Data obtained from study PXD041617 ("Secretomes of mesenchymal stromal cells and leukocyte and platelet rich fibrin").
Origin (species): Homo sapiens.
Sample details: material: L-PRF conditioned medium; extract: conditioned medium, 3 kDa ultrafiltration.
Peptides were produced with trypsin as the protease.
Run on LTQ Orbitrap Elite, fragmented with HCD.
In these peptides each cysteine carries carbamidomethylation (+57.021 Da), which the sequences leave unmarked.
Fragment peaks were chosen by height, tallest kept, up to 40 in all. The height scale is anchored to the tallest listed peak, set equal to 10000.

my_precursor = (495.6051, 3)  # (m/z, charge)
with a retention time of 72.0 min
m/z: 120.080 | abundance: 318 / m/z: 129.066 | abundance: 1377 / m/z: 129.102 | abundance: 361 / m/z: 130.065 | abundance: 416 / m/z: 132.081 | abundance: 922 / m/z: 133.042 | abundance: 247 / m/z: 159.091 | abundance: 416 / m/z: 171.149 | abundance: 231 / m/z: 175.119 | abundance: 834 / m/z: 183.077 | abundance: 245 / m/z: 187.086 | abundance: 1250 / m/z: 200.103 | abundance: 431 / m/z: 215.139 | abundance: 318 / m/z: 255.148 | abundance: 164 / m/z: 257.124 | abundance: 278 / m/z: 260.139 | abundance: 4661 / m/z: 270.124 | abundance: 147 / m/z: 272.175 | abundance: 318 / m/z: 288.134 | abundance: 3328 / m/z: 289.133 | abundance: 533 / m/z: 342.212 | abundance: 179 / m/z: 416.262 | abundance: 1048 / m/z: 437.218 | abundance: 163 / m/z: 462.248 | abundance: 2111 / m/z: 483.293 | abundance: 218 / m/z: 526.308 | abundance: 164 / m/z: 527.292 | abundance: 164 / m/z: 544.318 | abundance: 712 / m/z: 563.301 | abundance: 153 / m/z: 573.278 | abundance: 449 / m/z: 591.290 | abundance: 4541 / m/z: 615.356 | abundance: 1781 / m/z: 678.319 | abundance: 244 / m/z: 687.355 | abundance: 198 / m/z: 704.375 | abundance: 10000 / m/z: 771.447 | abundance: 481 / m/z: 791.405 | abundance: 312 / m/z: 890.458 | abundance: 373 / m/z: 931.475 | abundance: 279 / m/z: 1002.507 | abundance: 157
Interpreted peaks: 615.356 [y6+], 416.262 [y4+], 175.119 [y1+], 544.318 [y5+], 771.447 [y8+], 200.103 [b2+], 931.475 [y9+], 257.124 [b3+], 133.042 [imm C(cam)], 183.077 [b2-NH3+], 483.293 [b5+], 342.212 [y3-NH3+], 527.292 [y5-NH3+], 1002.507 [y10+]
Best match: AQGLLACGVAQGALR
P(correct): 99%
Other contenders: nothing close
Calculated mass: 1483.7929 Da | Cleavages seen: 9 of 14 | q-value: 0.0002 | Observed mass: 1483.793 Da | Termini: one end was not made by the enzyme | Order not fixed by the main ion series: A1-Q2, G8-V9, G12-L14